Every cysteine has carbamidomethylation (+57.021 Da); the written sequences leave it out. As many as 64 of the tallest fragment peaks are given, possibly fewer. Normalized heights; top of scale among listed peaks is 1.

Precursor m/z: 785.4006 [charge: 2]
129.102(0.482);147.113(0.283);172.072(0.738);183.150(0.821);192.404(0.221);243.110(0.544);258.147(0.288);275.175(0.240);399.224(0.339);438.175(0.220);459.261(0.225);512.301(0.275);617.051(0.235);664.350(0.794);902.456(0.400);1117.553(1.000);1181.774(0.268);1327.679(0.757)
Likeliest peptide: NGAPISQGVDTANPTK
Probability: 90%
Alternative assignments: nothing close
Modified residues: none; Chemical formula: C65H108N20O25; Calculated monoisotopic mass: 1568.7794 Da; Explained intensity: 64%; Cleavages seen: 6 of 15; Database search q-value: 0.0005; Termini: one end was not made by the enzyme
Peak identities:
y1-H2O: 129.102
y1: 147.113
b2: 172.072
b3: 243.110
y4: 459.261
y13²⁺: 664.350
y9: 902.456
y11: 1117.553
y13: 1327.679

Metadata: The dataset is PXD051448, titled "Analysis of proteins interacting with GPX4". Organism: Homo sapiens. Cells lysed in NP40 buffer with protease/phosphatase inhibitors; 250 µg lysate incubated with anti-Flag magnetic beads, washed, bound proteins resolved by SDS-PAGE; LC-MS/MS on LTQ Orbitrap. Experimental condition: strain: A375; material: cell lysate; genotype: empty vector; extract: anti-Flag immunoprecipitation. Peptides were generated by digestion with trypsin. The measurements used LTQ Orbitrap as the mass spectrometer and HCD for fragmentation.